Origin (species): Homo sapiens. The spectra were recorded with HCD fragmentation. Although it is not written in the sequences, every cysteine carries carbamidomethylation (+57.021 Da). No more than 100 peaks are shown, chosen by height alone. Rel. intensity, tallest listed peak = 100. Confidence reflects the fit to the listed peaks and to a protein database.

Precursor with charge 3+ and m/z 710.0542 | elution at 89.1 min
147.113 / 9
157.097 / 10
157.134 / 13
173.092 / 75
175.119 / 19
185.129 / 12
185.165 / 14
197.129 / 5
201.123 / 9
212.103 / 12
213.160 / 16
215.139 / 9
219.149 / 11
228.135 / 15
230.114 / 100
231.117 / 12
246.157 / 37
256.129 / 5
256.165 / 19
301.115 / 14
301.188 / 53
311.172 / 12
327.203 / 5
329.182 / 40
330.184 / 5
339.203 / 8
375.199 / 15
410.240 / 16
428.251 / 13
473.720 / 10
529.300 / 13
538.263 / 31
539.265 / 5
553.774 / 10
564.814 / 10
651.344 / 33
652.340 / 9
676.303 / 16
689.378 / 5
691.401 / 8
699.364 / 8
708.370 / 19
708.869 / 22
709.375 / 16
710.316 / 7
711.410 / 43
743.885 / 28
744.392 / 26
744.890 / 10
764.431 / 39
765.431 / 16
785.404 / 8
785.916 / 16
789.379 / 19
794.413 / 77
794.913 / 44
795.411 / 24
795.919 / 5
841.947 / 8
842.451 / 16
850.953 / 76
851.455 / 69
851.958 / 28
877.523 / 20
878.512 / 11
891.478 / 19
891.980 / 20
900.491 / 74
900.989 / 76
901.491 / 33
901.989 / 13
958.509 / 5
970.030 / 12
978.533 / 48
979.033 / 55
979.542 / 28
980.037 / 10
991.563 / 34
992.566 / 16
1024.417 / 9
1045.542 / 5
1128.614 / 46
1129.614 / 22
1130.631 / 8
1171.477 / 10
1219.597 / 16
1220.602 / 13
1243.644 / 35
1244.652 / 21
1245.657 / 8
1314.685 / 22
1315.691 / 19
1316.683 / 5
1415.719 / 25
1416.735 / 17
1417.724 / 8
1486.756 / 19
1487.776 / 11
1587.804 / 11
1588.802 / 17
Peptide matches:
  TAGVVLTATADHNLLLYEAR, 0.99
Calculated monoisotopic mass: 2127.1324 Da
Precursor mass error: +3.9 ppm
Explained intensity: 84%
Backbone bonds with an ion: 18 of 19
Taxon: Homo sapiens
Observed mass: 2127.141 Da
Stretches of unproven order: T1-A2
Labelled peaks: y1 = 175.119; y2 = 246.157; y3 = 375.199; y4 = 538.263; y5 = 651.344; y6 = 764.431; y7 = 877.523; y8 = 991.563; y9 = 1128.614; y9++ = 564.814; y10 = 1243.644; y11 = 1314.685; y12 = 1415.719; y12++ = 708.370; y13 = 1486.756; y13++ = 743.885; y14 = 1587.804; y14++ = 794.413; y15++ = 850.953; y16++ = 900.491; y18++ = 978.533; b2 = 173.092; b3 = 230.114; b4 = 329.182; b5 = 428.251; y12-H2O++ = 699.364; y14-H2O++ = 785.404; y15-H2O++ = 841.947; y16-H2O++ = 891.478; y18-NH3++ = 970.030; b3-H2O = 212.103; b4-H2O = 311.172; b5-H2O = 410.240; a4 = 301.188; GV internal = 157.097; VL-CO internal = 185.165; LT-H2O internal = 197.129; VL internal = 213.160; LT internal = 215.139; NL internal = 228.135; GVV internal = 256.165; AGVV internal = 327.203; b3 iso1 = 231.117; b4 iso1 = 330.184; y4 iso1 = 539.265; y12++ iso1 = 708.869; y12++ iso2 = 709.375; y13++ iso1 = 744.392; y13++ iso2 = 744.890; y6 iso1 = 765.431; y14++ iso1 = 794.913; y14++ iso2 = 795.411; y14++ iso3 = 795.919; y15-H2O++ iso1 = 842.451; y15++ iso1 = 851.455; y15++ iso2 = 851.958; y16-H2O++ iso1 = 891.980; y16++ iso1 = 900.989; y16++ iso2 = 901.491; y16++ iso3 = 901.989; y18++ iso1 = 979.033; y18++ iso2 = 979.542; y18++ iso3 = 980.037; y8 iso1 = 992.566; y9 iso1 = 1129.614; y10 iso1 = 1244.652; y10 iso2 = 1245.657; y11 iso1 = 1315.691; y11 iso2 = 1316.683; y14 iso1 = 1588.802